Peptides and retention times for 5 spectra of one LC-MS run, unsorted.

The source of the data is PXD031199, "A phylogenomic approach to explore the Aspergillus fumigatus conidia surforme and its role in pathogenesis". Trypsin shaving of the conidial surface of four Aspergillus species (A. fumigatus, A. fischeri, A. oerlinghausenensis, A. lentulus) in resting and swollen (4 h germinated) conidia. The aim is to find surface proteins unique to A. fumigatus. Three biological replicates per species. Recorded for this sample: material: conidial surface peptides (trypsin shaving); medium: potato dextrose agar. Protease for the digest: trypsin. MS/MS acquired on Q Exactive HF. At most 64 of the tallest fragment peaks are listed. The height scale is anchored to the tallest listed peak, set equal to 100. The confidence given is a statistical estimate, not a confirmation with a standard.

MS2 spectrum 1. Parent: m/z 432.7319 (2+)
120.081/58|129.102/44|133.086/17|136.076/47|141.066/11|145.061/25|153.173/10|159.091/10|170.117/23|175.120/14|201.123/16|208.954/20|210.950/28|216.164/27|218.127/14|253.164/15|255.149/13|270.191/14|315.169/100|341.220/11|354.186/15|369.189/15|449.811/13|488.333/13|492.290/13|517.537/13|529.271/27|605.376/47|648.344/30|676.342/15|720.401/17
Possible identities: {"SGDIRFVA": 0.99}
Fragment matches:
492.290 y4
605.376 y5
720.401 y6
145.061 b2
529.271 b5
676.342 b6
648.344 a6
120.081 Imm-F
Recorded at 43.6 min

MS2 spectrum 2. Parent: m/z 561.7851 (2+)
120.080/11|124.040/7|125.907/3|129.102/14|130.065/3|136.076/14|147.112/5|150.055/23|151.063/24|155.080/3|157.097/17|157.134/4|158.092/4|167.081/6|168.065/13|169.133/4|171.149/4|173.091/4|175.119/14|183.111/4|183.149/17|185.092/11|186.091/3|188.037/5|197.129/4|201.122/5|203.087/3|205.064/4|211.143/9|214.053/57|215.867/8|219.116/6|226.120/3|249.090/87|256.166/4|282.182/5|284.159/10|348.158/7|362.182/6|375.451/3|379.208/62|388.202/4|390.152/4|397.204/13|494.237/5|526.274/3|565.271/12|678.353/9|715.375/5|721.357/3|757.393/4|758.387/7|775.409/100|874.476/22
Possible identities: {"TM[Oxidation]VPLADFGR": 0.99}
Fragment matches:
175.119 y1
379.208 y3
494.237 y4
565.271 y5
678.353 y6
775.409 y7
874.476 y8
249.090 b2
348.158 b3
158.092 y1-NH3
362.182 y3-NH3
757.393 y7-H2O
758.387 y7-NH3
185.092 b2-CH4SO
284.159 b3-CH4SO
169.133 int. VP-CO
183.149 int. PL-CO
197.129 int. VP
211.143 int. PL
282.182 int. PLA
397.204 int. PLAD
120.080 Imm-F
Recorded at 47.5 min

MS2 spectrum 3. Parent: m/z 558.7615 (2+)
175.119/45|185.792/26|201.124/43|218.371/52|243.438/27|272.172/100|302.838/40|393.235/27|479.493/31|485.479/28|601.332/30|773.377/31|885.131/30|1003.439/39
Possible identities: {"LDDGDSIEPR": 0.99}
Fragment matches:
175.119 y1
272.172 y2
601.332 y5
773.377 y7
1003.439 y9
201.124 a2
Recorded at 28.1 min

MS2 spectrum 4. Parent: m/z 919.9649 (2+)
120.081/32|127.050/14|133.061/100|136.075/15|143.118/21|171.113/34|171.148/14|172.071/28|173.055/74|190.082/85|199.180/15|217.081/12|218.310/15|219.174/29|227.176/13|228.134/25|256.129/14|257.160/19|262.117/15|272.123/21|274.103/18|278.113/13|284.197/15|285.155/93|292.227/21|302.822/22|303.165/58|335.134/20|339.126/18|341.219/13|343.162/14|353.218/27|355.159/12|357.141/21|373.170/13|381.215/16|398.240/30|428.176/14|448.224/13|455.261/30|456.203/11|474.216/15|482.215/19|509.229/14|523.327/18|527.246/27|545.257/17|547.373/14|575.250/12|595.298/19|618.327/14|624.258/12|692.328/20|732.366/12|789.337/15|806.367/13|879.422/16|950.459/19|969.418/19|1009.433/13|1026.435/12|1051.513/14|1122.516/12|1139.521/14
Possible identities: {"VGDTTAFNYGLLNGLLGN": 0.85, "VGDTTAFNYGILNGLLGN": 0.15}
These differ only by I and L, which have the same mass.
Fragment matches under the best match:
133.061 y1
190.082 y2
303.165 y3
272.123 b3
373.170 b4
474.216 b5
545.257 b6
692.328 b7
806.367 b8
969.418 b9
1026.435 b10
1139.521 b11
172.071 y2-H2O
173.055 y2-NH3
285.155 y3-H2O
398.240 y4-H2O
355.159 b4-H2O
456.203 b5-H2O
527.246 b6-H2O
789.337 b8-NH3
1009.433 b10-NH3
1122.516 b11-NH3
143.118 int. GL-CO
171.113 int. GL
199.180 int. LL-CO
217.081 int. DT
227.176 int. LL
228.134 int. LN
262.117 int. FN
274.103 int. GDT
278.113 int. NY
284.197 int. GLL
335.134 int. NYG
341.219 int. LLN
120.081 Imm-F
136.075 Imm-Y
Recorded at 64.9 min

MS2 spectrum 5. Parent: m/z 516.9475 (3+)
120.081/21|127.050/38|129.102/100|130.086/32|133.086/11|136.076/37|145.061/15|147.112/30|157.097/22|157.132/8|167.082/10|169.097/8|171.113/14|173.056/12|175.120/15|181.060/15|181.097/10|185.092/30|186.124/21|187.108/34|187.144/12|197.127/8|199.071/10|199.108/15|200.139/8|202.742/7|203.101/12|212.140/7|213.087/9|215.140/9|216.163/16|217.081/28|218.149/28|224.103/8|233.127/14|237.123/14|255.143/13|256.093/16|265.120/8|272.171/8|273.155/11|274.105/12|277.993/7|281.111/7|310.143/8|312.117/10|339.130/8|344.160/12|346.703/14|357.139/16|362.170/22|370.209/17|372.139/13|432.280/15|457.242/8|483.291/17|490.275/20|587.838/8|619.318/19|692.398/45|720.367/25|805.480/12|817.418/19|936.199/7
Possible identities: {"GDTTPSGKLPYTIAK": 0.99}
Fragment matches:
147.112 y1
218.149 y2
432.280 y4
692.398 y6
346.703 y6^2
805.480 y7
587.838 y11^2
173.056 b2
274.105 b3
129.102 y1-H2O
130.086 y1-NH3
200.139 y2-H2O
256.093 b3-H2O
357.139 b4-H2O
145.061 a2
255.143 int. SGK-H2O
273.155 int. SGK
344.160 int. PYT-H2O
362.170 int. PYT
370.209 int. PSGK
483.291 int. PSGKL
136.076 Imm-Y
Recorded at 40.8 min